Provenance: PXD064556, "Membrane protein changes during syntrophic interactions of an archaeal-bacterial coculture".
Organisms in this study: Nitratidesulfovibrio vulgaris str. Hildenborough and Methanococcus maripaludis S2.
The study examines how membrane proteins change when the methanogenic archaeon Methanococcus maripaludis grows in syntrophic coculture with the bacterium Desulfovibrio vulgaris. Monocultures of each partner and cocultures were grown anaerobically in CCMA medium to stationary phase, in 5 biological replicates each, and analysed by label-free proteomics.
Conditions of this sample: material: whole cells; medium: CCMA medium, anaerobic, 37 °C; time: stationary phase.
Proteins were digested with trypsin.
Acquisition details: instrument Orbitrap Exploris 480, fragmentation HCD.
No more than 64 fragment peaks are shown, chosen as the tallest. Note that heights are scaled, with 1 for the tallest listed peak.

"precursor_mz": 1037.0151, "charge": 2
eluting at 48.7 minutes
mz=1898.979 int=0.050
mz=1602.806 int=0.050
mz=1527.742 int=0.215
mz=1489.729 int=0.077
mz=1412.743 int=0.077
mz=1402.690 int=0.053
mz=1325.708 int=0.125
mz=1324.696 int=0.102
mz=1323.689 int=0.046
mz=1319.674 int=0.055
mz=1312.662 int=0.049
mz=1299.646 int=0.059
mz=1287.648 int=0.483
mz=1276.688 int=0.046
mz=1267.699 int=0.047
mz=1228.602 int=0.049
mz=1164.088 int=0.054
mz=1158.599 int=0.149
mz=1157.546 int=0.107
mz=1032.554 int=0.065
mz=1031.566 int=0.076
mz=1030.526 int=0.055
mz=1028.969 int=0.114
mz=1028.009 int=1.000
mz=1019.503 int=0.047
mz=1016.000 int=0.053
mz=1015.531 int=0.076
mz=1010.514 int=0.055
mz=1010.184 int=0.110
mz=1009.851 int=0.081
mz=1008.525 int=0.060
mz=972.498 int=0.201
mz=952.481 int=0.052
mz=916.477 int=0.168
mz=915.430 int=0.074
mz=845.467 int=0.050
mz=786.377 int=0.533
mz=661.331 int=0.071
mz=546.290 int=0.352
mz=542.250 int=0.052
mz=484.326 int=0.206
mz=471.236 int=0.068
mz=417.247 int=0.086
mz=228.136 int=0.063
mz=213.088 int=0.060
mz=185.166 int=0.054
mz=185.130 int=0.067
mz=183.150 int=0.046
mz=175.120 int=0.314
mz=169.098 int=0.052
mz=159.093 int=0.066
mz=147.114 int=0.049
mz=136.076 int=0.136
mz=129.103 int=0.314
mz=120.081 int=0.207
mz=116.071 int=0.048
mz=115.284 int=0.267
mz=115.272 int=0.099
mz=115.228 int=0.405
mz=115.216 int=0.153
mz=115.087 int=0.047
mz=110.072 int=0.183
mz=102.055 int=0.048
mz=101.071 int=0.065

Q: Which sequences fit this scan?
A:
#1 EANRLSDEIEAALDELER (very strong)

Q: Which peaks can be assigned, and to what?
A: a1 at 102.055, y1 at 175.120, int AL at 185.130, y3 at 417.247, b4 at 471.236, y4 at 546.290, y5 at 661.331, b7 at 786.377, b8 at 915.430, y8 at 916.477, y17(2+) at 972.498, b9-H2O at 1010.514, precursor-H2O(2+) at 1028.009, b10 at 1157.546, y10 at 1158.599, b11 at 1228.602, y11 at 1287.648, b12 at 1299.646, y12 at 1402.690, y13 at 1489.729, b14 at 1527.742, y14 at 1602.806

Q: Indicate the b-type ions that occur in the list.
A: b4, b7, b8, b10, b11, b12 and b14.

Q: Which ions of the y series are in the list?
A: y1, y3, y4, y5, y8, y10, y11, y12, y13, y14 and y17.